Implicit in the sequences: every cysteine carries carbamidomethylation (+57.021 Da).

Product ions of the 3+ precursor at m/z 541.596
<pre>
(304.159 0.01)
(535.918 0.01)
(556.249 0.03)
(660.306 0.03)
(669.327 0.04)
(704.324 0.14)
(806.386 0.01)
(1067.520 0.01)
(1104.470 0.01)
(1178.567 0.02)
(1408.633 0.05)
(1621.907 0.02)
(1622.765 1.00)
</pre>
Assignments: [(304.16, "y2"), (556.25, "y4"), (669.33, "y5"), (806.39, "y6"), (1178.57, "y9"), (704.32, "y12²⁺"), (1067.52, "b10"), (660.31, "b12²⁺"), (535.92, "p-NH3³⁺"), (1622.77, "p")]
Assignment: SKGGDVSWHIHDER
How sure: high, 90%
Monoisotopic mass: 1621.7597 Da; Bond coverage: 6 of 13; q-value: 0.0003; Order taken from the database: S1-K2, G3-D5, V6-W8, H11-D12, E13-R14

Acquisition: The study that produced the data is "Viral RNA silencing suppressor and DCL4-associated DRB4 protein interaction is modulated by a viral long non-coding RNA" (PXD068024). Source species: Nicotiana benthamiana. Sample conditions: material: leaf; treatment: TurboID-EYFP-p14 (bait); extract: streptavidin enrichment of biotinylated proteins; dose: 200 µM biotin; time: 40 h post-infiltration plus 6 h biotin; method: timsTOF Pro 2, DDA. The proteins had been digested by trypsin.